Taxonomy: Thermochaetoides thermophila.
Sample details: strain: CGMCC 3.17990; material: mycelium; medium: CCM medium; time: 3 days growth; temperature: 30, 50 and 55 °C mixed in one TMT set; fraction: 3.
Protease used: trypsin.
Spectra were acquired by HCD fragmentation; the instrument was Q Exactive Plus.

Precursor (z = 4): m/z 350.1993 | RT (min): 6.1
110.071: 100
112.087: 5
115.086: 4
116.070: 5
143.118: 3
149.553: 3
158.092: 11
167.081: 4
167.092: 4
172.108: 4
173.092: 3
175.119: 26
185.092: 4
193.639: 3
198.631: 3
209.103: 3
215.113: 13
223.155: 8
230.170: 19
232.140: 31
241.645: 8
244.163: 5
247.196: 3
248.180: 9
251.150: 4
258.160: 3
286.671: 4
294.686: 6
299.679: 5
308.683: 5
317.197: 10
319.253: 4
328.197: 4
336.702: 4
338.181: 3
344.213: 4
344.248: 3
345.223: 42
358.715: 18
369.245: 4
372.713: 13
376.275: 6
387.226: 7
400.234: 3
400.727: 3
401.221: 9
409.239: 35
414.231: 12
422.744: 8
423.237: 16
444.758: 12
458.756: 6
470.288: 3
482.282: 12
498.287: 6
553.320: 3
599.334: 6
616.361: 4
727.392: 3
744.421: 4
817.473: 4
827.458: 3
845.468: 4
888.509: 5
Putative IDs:
1. (tmt)-RETQTAHIGR (prob. 0.99)
Modified residues: a TMT 6/10/11-plex tag on the N-terminus
Molecular formula: C55[13C]4H101N20[15N]O18
Calculated mass: 1396.7738 Da
Bond coverage: 9 of 9
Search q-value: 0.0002
Source protein: Uncharacterized protein (CTHT_0053670, G0SBI2)
Location: 70-79
Protein's organism: Chaetomium thermophilum
Peak annotations:
- 175.119: y1
- 232.140: y2
- 345.223: y3
- 482.282: y4
- 241.645: y4^2
- 553.320: y5
- 193.639: b1^2
- 258.160: b2^2
- 616.361: b3
- 308.683: b3^2
- 744.421: b4
- 372.713: b4^2
- 845.468: b5
- 423.237: b5^2
- 458.756: b6^2
- 158.092: y1-NH3
- 215.113: y2-NH3
- 328.197: y3-NH3
- 498.287: b2-NH3
- 599.334: b3-NH3
- 299.679: b3-H2O^2
- 727.392: b4-NH3
- 827.458: b5-H2O
- 414.231: b5-H2O^2
- 817.473: a5
- 173.092: int(TA)
- 209.103: int(AH)
- 223.155: int(HI-CO)
- 251.150: int(HI)
- 110.071: immonium H
- 112.087: immonium R-NH3
- 230.170: tag ion